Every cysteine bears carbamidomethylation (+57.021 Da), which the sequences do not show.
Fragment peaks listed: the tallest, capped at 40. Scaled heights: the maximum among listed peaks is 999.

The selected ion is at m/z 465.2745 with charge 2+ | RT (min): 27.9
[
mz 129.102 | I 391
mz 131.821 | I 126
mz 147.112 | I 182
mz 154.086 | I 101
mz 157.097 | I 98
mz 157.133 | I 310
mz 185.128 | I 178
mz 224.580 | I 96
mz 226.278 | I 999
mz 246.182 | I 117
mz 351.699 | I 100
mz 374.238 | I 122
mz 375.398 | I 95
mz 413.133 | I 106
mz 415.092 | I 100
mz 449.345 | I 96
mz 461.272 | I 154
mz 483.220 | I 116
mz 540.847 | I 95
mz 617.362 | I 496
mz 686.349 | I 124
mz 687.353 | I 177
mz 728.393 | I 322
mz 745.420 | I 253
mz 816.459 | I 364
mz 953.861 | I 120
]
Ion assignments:
- 147.112: y1 +K
- 246.182: y2 +V
- 374.238: y4 +GA
- 461.272: y5 +S
- 617.362: y7 +GV
- 745.420: y8 +Q
- 816.459: y9 +A
- 185.128: b2 +IA
- 129.102: y1-H2O
- 728.393: y8-NH3
- 157.133: a2
- 157.097: int(GV)
Interpretation: IAQGVSGAVK
P(correct): 0.99
Runners-up: -
Elemental formula: C40H72N12O13; Monoisotopic mass: 928.5342 Da; Share of listed intensity explained: 55%; Backbone bonds with an ion: 7 of 9; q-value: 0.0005; Source protein: Inosine-5'-monophosphate dehydrogenase (CHLRE_14g614300v5, A8JAP7); Position in protein: 432-441

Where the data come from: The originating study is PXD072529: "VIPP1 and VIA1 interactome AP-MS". The study's record names Synechocystis sp. PCC 6803 and Chlamydomonas reinhardtii. Sample conditions: extract: co-immunoprecipitation eluate, in-gel trypsin digest. The proteins underwent trypsin digestion. Fragmentation was carried out by HCD.